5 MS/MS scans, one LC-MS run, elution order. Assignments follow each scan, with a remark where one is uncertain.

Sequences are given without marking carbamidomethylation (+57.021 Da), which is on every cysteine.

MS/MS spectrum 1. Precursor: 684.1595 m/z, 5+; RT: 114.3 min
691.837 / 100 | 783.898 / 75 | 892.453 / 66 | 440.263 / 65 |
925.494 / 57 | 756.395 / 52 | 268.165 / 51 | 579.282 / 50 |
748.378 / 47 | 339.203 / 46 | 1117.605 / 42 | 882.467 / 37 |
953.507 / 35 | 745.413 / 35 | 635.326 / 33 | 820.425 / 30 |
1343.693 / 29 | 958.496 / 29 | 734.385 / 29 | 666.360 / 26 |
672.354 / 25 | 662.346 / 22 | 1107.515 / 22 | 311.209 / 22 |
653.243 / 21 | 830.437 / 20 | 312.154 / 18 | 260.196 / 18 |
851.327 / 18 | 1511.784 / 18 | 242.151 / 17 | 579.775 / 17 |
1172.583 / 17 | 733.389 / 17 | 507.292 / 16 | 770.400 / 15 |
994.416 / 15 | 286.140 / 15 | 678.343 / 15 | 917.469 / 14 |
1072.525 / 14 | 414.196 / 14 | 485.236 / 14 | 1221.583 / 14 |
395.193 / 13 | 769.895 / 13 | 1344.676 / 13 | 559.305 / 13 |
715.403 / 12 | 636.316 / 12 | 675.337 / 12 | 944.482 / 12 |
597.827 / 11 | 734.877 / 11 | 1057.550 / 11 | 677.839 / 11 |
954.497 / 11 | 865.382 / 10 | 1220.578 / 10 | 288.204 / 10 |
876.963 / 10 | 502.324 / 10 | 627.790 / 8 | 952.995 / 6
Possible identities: {"LRREEAEESGPQLAPLGAPAPEPKPEPEPPAR picked at isotope +1": "90%"}
Matched intensity: 58%
Peaks accounted for:
691.837 / 100 "b12 2+" | 783.898 / 75 "b14 2+" | 892.453 / 66 "y8" | 440.263 / 65 "y4" |
925.494 / 57 "y18 2+" | 756.395 / 52 "y14 2+" | 268.165 / 51 "int PLG" | 579.282 / 50 "b10 2+" |
748.378 / 47 "b13 2+" | 339.203 / 46 "int PQL" | 1117.605 / 42 "y10" | 882.467 / 37 "?" |
953.507 / 35 "?" | 745.413 / 35 "?" | 635.326 / 33 "?" | 820.425 / 30 "y16 2+" |
1343.693 / 29 "y12" | 958.496 / 29 "?" | 734.385 / 29 "?" | 666.360 / 26 "y6" |
672.354 / 25 "y12 2+" | 662.346 / 22 "?" | 1107.515 / 22 "?" | 311.209 / 22 "?" |
653.243 / 21 "?" | 830.437 / 20 "?" | 312.154 / 18 "?" | 260.196 / 18 "?" |
851.327 / 18 "?" | 1511.784 / 18 "y14" | 242.151 / 17 "int QL" | 579.775 / 17 "?" |
1172.583 / 17 "?" | 733.389 / 17 "?" | 507.292 / 16 "int PQLAP" | 770.400 / 15 "?" |
994.416 / 15 "?" | 286.140 / 15 "?" | 678.343 / 15 "int PEPKPE" | 917.469 / 14 "b17 2+" |
1072.525 / 14 "?" | 414.196 / 14 "?" | 485.236 / 14 "?" | 1221.583 / 14 "?" |
395.193 / 13 "int PAPE" | 769.895 / 13 "?" | 1344.676 / 13 "?" | 559.305 / 13 "y10 2+" |
715.403 / 12 "?" | 636.316 / 12 "?" | 675.337 / 12 "?" | 944.482 / 12 "b18-NH3 2+" |
597.827 / 11 "?" | 734.877 / 11 "?" | 1057.550 / 11 "b30 3+" | 677.839 / 11 "?" |
954.497 / 11 "?" | 865.382 / 10 "?" | 1220.578 / 10 "?" | 288.204 / 10 "?" |
876.963 / 10 "y17 2+" | 502.324 / 10 "?" | 627.790 / 8 "?" | 952.995 / 6 "b18 2+"

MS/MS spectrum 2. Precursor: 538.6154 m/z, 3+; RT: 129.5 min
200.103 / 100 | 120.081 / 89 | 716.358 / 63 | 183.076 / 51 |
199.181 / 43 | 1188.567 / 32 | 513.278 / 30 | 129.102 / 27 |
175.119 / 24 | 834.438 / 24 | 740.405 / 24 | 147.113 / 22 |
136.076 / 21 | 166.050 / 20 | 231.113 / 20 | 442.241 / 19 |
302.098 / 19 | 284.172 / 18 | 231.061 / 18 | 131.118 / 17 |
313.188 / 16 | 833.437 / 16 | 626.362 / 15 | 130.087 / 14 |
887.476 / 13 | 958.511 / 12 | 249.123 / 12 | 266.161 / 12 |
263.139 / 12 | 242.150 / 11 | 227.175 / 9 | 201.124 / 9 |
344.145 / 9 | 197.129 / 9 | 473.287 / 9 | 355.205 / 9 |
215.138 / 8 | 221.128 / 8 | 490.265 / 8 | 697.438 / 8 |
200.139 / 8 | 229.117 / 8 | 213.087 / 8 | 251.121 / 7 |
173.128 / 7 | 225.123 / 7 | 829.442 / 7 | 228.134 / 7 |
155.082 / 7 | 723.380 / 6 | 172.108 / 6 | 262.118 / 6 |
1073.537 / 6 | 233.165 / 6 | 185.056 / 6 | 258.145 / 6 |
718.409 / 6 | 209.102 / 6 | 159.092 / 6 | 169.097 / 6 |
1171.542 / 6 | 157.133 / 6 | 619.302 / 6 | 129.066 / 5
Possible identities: {"AQIIN(+0.98)DAFNLASAHK": "99%"}
Matched intensity: 65%
Peaks accounted for:
200.103 / 100 "b2" | 120.081 / 89 "Imm-F" | 716.358 / 63 "?" | 183.076 / 51 "b2-NH3" |
199.181 / 43 "int II-CO" | 1188.567 / 32 "y11" | 513.278 / 30 "y5" | 129.102 / 27 "y1-H2O" |
175.119 / 24 "?" | 834.438 / 24 "?" | 740.405 / 24 "y7" | 147.113 / 22 "y1" |
136.076 / 21 "?" | 166.050 / 20 "?" | 231.113 / 20 "?" | 442.241 / 19 "y4" |
302.098 / 19 "int N(+0.98)DA" | 284.172 / 18 "y2" | 231.061 / 18 "int N(+0.98)D" | 131.118 / 17 "?" |
313.188 / 16 "b3" | 833.437 / 16 "?" | 626.362 / 15 "y6" | 130.087 / 14 "y1-NH3" |
887.476 / 13 "y8" | 958.511 / 12 "y9" | 249.123 / 12 "?" | 266.161 / 12 "y2-H2O" |
263.139 / 12 "?" | 242.150 / 11 "int QI" | 227.175 / 9 "int II" | 201.124 / 9 "int IN(+0.98)-CO" |
344.145 / 9 "int IN(+0.98)D" | 197.129 / 9 "?" | 473.287 / 9 "?" | 355.205 / 9 "y3" |
215.138 / 8 "?" | 221.128 / 8 "?" | 490.265 / 8 "?" | 697.438 / 8 "?" |
200.139 / 8 "int NL-CO" | 229.117 / 8 "int IN(+0.98)" | 213.087 / 8 "?" | 251.121 / 7 "?" |
173.128 / 7 "?" | 225.123 / 7 "?" | 829.442 / 7 "?" | 228.134 / 7 "int NL" |
155.082 / 7 "?" | 723.380 / 6 "y7-NH3" | 172.108 / 6 "a2" | 262.118 / 6 "int FN" |
1073.537 / 6 "y10" | 233.165 / 6 "?" | 185.056 / 6 "?" | 258.145 / 6 "?" |
718.409 / 6 "?" | 209.102 / 6 "int AH" | 159.092 / 6 "?" | 169.097 / 6 "?" |
1171.542 / 6 "y11-NH3" | 157.133 / 6 "?" | 619.302 / 6 "?" | 129.066 / 5 "?"

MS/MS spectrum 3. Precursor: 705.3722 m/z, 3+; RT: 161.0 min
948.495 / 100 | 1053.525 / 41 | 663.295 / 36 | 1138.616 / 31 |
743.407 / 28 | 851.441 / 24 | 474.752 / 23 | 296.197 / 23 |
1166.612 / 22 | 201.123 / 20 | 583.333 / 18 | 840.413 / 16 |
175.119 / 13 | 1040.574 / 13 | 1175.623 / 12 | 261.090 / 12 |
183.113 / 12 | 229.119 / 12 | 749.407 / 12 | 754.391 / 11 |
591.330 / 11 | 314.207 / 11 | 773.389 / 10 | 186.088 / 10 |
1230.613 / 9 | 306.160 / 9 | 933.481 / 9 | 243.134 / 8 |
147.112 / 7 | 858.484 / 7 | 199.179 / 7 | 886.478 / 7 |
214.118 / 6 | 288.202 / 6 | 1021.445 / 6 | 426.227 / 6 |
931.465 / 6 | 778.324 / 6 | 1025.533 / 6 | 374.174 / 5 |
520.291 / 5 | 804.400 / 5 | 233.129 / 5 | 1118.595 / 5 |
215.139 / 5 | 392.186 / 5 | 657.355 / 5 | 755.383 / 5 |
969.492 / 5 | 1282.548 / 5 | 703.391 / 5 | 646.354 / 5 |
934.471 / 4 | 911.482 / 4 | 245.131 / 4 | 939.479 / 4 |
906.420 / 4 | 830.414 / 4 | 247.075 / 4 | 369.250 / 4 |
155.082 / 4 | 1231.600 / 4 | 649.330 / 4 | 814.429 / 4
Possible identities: {"RQLAGGPCVGGLPPYATFPR": "99%"}
Matched intensity: 51%
Peaks accounted for:
948.495 / 100 "y8" | 1053.525 / 41 "b11" | 663.295 / 36 "?" | 1138.616 / 31 "a12" |
743.407 / 28 "?" | 851.441 / 24 "y7" | 474.752 / 23 "y8 2+" | 296.197 / 23 "?" |
1166.612 / 22 "b12" | 201.123 / 20 "?" | 583.333 / 18 "b6" | 840.413 / 16 "b8" |
175.119 / 13 "y1" | 1040.574 / 13 "?" | 1175.623 / 12 "y11" | 261.090 / 12 "?" |
183.113 / 12 "?" | 229.119 / 12 "?" | 749.407 / 12 "?" | 754.391 / 11 "y6" |
591.330 / 11 "y5" | 314.207 / 11 "?" | 773.389 / 10 "?" | 186.088 / 10 "int AGG" |
1230.613 / 9 "?" | 306.160 / 9 "?" | 933.481 / 9 "?" | 243.134 / 8 "?" |
147.112 / 7 "?" | 858.484 / 7 "?" | 199.179 / 7 "?" | 886.478 / 7 "?" |
214.118 / 6 "int VGG" | 288.202 / 6 "?" | 1021.445 / 6 "?" | 426.227 / 6 "y7 2+" |
931.465 / 6 "y8-NH3" | 778.324 / 6 "?" | 1025.533 / 6 "a11" | 374.174 / 5 "?" |
520.291 / 5 "y4" | 804.400 / 5 "?" | 233.129 / 5 "?" | 1118.595 / 5 "y10" |
215.139 / 5 "?" | 392.186 / 5 "?" | 657.355 / 5 "?" | 755.383 / 5 "?" |
969.492 / 5 "?" | 1282.548 / 5 "?" | 703.391 / 5 "?" | 646.354 / 5 "?" |
934.471 / 4 "?" | 911.482 / 4 "?" | 245.131 / 4 "int FP" | 939.479 / 4 "b9" |
906.420 / 4 "?" | 830.414 / 4 "?" | 247.075 / 4 "?" | 369.250 / 4 "?" |
155.082 / 4 "int GP" | 1231.600 / 4 "?" | 649.330 / 4 "?" | 814.429 / 4 "?"

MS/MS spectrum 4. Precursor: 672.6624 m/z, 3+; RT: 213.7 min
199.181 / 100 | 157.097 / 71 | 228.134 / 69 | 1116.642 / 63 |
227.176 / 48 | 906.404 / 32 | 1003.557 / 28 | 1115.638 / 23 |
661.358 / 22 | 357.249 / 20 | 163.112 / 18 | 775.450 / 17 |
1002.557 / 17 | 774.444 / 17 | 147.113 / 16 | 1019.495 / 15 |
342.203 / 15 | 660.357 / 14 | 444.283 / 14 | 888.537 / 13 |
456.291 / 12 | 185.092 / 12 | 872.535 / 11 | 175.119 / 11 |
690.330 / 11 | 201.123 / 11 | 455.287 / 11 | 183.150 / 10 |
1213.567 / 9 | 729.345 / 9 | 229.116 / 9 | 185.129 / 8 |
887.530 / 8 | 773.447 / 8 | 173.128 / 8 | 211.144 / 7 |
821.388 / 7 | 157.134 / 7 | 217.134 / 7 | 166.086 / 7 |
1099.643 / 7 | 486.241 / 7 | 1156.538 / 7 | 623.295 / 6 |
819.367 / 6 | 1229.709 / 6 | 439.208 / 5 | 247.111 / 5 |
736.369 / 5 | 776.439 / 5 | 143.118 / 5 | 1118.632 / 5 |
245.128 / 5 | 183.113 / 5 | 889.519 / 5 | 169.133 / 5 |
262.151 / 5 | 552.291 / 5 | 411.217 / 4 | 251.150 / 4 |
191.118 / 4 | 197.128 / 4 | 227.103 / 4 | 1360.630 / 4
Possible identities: {"(+43.01)-LAFPSPFGHLSEGFSHSR": "99%"}
Matched intensity: 30%
Peaks accounted for:
199.181 / 100 "?" | 157.097 / 71 "b1" | 228.134 / 69 "b2" | 1116.642 / 63 "?" |
227.176 / 48 "?" | 906.404 / 32 "y8" | 1003.557 / 28 "?" | 1115.638 / 23 "?" |
661.358 / 22 "?" | 357.249 / 20 "?" | 163.112 / 18 "?" | 775.450 / 17 "?" |
1002.557 / 17 "?" | 774.444 / 17 "?" | 147.113 / 16 "?" | 1019.495 / 15 "y9" |
342.203 / 15 "?" | 660.357 / 14 "?" | 444.283 / 14 "?" | 888.537 / 13 "?" |
456.291 / 12 "?" | 185.092 / 12 "?" | 872.535 / 11 "?" | 175.119 / 11 "y1" |
690.330 / 11 "y6" | 201.123 / 11 "?" | 455.287 / 11 "?" | 183.150 / 10 "?" |
1213.567 / 9 "y11" | 729.345 / 9 "y13 2+" | 229.116 / 9 "?" | 185.129 / 8 "?" |
887.530 / 8 "?" | 773.447 / 8 "?" | 173.128 / 8 "?" | 211.144 / 7 "?" |
821.388 / 7 "y15 2+" | 157.134 / 7 "?" | 217.134 / 7 "?" | 166.086 / 7 "?" |
1099.643 / 7 "?" | 486.241 / 7 "y4" | 1156.538 / 7 "y10" | 623.295 / 6 "int PSPFGH" |
819.367 / 6 "y7" | 1229.709 / 6 "?" | 439.208 / 5 "int PFGH" | 247.111 / 5 "?" |
736.369 / 5 "?" | 776.439 / 5 "?" | 143.118 / 5 "?" | 1118.632 / 5 "?" |
245.128 / 5 "y2-NH3" | 183.113 / 5 "?" | 889.519 / 5 "?" | 169.133 / 5 "?" |
262.151 / 5 "y2" | 552.291 / 5 "int PFGHL" | 411.217 / 4 "?" | 251.150 / 4 "?" |
191.118 / 4 "?" | 197.128 / 4 "?" | 227.103 / 4 "?" | 1360.630 / 4 "y12"

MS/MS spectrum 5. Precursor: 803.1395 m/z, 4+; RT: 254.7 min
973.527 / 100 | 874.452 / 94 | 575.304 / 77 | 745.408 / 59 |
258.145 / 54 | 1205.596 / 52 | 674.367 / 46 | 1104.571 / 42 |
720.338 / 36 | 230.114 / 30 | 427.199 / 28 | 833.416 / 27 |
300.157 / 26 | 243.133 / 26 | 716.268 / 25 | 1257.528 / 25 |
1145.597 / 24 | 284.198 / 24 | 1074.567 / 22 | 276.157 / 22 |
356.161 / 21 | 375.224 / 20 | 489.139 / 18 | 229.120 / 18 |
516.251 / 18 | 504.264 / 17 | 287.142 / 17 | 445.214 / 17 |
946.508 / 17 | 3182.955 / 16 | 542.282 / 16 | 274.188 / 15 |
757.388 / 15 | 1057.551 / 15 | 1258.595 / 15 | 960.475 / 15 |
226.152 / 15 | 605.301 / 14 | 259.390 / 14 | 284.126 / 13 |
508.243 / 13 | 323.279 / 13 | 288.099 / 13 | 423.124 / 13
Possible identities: {"GILEESPSEAEDFISGITQ(+0.98)TMVEAVAEVEK": "45%", "GILEESPSEAEDFISGITQTMVEAVAEVEK picked at isotope +1": "40%"}
Peaks accounted for under the best match:
973.527 / 100 "y9" | 874.452 / 94 "y8" | 575.304 / 77 "y5" | 745.408 / 59 "y7" |
258.145 / 54 "y2-H2O" | 1205.596 / 52 "y11" | 674.367 / 46 "y6" | 1104.571 / 42 "y10" |
720.338 / 36 "?" | 230.114 / 30 "?" | 427.199 / 28 "?" | 833.416 / 27 "?" |
300.157 / 26 "int VEA" | 243.133 / 26 "int LE" | 716.268 / 25 "?" | 1257.528 / 25 "b12" |
1145.597 / 24 "?" | 284.198 / 24 "b3" | 1074.567 / 22 "?" | 276.157 / 22 "y2" |
356.161 / 21 "?" | 375.224 / 20 "y3" | 489.139 / 18 "?" | 229.120 / 18 "int VE" |
516.251 / 18 "?" | 504.264 / 17 "y4" | 287.142 / 17 "?" | 445.214 / 17 "?" |
946.508 / 17 "?" | 3182.955 / 16 "?" | 542.282 / 16 "b5" | 274.188 / 15 "?" |
757.388 / 15 "?" | 1057.551 / 15 "?" | 1258.595 / 15 "?" | 960.475 / 15 "?" |
226.152 / 15 "?" | 605.301 / 14 "?" | 259.390 / 14 "?" | 284.126 / 13 "?" |
508.243 / 13 "?" | 323.279 / 13 "?" | 288.099 / 13 "?" | 423.124 / 13 "?"

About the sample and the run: The sample was prepared from Homo sapiens. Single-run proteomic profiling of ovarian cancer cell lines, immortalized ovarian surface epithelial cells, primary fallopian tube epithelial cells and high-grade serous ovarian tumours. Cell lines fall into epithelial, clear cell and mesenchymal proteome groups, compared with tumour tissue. Conditions of this sample: material: cell line; strain: OVKATE. Protein cleavage by trypsin. Method used for fragmentation: HCD.